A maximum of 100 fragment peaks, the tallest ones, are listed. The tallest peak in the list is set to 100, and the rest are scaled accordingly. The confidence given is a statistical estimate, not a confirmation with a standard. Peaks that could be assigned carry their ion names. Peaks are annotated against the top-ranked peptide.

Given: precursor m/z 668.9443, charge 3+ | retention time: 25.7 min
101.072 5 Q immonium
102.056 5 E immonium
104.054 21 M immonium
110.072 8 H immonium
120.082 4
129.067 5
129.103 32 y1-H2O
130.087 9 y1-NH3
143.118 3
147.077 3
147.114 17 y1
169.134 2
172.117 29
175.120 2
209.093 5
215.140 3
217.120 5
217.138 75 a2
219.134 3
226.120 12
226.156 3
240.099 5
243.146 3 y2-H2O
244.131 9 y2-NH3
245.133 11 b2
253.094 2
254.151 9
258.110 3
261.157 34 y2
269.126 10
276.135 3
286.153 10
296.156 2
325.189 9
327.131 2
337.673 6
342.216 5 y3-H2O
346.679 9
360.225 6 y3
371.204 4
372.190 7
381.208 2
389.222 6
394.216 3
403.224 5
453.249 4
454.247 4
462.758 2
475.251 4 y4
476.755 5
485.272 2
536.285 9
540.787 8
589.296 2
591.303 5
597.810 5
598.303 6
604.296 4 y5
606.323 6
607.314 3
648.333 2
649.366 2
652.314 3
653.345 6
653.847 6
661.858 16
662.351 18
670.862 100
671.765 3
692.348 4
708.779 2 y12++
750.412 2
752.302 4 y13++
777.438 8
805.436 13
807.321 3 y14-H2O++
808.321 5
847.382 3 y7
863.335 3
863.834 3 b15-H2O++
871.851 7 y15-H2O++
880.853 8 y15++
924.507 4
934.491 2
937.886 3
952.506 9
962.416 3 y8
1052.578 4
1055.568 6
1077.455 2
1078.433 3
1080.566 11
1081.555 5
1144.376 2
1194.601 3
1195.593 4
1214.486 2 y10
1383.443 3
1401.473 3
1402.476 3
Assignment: MIEQSSDHDDNEEDVNK [confident]
Modifications: none | Mass error: +4.8 ppm | Backbone bonds with an ion: 11 of 16 | Protein match: Phosphatidylinositol 4-phosphate-binding protein (GGA2, A0A1D8PCX6) | Residues: 281-297 | Species: Candida albicans | Observed mass: 2003.811 Da

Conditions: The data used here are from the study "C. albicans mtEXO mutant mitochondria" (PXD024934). This one is from Candida albicans. Experimental condition: material: isolated mitochondria; extract: FASP trypsin digest. For digestion, trypsin was used. How were the spectra acquired? On LTQ Orbitrap Elite, using HCD.